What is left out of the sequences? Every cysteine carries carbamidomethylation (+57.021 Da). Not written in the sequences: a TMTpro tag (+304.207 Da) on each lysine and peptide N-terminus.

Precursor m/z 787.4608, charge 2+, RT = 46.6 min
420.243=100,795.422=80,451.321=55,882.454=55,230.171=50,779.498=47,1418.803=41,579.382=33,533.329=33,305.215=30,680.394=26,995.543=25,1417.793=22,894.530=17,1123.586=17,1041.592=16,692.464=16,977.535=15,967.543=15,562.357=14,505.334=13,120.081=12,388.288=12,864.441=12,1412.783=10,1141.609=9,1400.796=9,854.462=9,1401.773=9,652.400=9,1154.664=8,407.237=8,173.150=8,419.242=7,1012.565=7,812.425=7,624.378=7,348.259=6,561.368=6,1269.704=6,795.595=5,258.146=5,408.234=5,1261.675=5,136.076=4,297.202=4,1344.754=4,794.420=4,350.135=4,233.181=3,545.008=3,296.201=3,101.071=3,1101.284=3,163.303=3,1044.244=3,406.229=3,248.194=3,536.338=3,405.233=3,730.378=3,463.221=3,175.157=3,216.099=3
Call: DIFDSLQK (99%)
Modified residues: only the fixed ones
Calculated monoisotopic mass: 1572.9009 Da
Share of listed intensity explained: 70%
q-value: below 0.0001
Organism: Mus musculus
Residues whose order the peaks leave open: none
Peak identities:
101.071,immonium Q
120.081,immonium F
305.215,cleaved tag
350.135,FDS internal
420.243,b1
451.321,y1
463.221,IFDS internal
505.334,a2
533.329,b2
561.368,y2-H2O
562.357,y2-NH3
579.382,y2
652.400,a3
680.394,b3
692.464,y3
779.498,y4
795.422,b4
854.462,a5
864.441,b5-H2O
882.454,b5
894.530,y5
967.543,a6
977.535,b6-H2O
995.543,b6
1041.592,y6
1123.586,b7
1154.664,y7

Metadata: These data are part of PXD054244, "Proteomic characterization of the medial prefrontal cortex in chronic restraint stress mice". Sample origin: Mus musculus. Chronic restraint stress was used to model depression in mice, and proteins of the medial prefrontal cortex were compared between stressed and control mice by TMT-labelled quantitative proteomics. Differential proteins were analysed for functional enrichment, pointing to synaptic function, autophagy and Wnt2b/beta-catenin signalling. The enzyme used for digestion was trypsin. What were the spectra measured on? Orbitrap Fusion Lumos.